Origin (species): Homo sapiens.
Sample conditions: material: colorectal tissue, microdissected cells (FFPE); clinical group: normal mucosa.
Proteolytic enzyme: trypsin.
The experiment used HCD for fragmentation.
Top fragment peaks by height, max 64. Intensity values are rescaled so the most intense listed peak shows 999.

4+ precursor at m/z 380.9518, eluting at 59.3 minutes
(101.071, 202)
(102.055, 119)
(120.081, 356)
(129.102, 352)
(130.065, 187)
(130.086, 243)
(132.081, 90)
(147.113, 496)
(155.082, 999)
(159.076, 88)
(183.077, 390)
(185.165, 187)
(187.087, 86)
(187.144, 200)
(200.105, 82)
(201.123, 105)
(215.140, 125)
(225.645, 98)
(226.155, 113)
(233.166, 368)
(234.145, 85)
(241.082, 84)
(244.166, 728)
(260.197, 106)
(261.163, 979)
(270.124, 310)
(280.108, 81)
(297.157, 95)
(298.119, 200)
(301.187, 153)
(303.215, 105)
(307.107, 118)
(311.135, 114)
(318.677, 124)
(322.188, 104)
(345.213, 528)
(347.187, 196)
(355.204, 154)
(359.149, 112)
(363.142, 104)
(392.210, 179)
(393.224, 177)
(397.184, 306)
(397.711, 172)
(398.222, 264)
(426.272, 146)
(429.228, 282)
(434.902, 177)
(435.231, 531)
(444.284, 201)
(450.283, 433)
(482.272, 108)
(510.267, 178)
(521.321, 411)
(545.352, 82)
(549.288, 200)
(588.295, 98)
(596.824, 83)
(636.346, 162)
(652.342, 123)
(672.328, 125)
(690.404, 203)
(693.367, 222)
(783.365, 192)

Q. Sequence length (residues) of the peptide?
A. 13 residues.

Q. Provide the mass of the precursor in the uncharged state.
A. The m/z less the proton mass (1.00728), all multiplied by 4, is 1519.778 Da.

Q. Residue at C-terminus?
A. Lysine (K).

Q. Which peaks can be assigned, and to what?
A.
147.11 y1 +K
303.22 y2 +R
450.28 y3 +F
225.65 y3 2+
521.32 y4 +A
261.16 y4 2+
636.35 y5 +D
318.68 y5 2+
693.37 y6 +G
347.19 y6 2+
397.71 y7 2+ +T
355.20 y9 3+ +RL
596.82 y10 2+ +E
398.22 y10 3+
129.10 y1-H2O
130.09 y1-NH3
652.34 y11-NH3 2+
183.08 b2-H2O
311.14 b3-H2O
102.06 a1
101.07 imm(Q)
120.08 imm(F)

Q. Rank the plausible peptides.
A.
1. EAQERLTGDAFRK 99%